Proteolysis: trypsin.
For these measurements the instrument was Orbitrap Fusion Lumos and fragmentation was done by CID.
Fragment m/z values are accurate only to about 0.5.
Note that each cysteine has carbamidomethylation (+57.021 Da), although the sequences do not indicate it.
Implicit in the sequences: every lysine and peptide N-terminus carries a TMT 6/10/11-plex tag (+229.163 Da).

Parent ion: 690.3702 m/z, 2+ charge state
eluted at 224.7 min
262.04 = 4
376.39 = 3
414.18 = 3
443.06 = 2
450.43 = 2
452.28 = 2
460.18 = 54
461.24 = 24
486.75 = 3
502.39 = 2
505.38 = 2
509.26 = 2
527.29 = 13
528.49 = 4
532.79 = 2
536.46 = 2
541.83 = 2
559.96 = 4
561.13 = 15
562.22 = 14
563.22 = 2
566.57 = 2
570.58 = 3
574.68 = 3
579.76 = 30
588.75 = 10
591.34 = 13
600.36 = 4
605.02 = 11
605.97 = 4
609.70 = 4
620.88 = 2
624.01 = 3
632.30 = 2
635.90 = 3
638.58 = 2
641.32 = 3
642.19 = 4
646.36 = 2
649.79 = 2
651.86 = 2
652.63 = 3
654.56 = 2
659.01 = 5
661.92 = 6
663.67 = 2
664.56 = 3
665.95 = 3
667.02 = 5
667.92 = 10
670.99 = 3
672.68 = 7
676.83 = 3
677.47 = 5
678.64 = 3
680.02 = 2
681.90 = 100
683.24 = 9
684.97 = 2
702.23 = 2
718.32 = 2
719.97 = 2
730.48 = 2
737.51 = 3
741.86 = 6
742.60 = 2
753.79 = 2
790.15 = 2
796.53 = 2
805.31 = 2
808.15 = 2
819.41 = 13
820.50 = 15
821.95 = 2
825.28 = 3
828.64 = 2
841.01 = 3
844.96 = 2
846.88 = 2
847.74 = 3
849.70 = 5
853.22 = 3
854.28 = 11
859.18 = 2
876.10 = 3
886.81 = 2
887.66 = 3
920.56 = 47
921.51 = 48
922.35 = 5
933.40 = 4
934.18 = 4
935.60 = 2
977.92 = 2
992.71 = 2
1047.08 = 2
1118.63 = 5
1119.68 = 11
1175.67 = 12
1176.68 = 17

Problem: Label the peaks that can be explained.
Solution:
262.04,y2
414.18,b2
460.18,y4
527.29,b3
561.13,y5
819.41,b5
920.56,b6
1118.63,b8
1175.67,b9

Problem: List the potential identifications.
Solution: {"IALYETPTGW": "95%"}

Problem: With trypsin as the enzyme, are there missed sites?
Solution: It has none.

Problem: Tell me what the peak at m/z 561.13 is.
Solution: m/z 561.13 = y5; the last 5 residues (TPTGW), charge 1+.

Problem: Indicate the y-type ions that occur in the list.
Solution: y2, y4 and y5.

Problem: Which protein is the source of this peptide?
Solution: Phosphoglucomutase-1 (Pgm1, A0ABZ3NNE4), residues 350 to 359.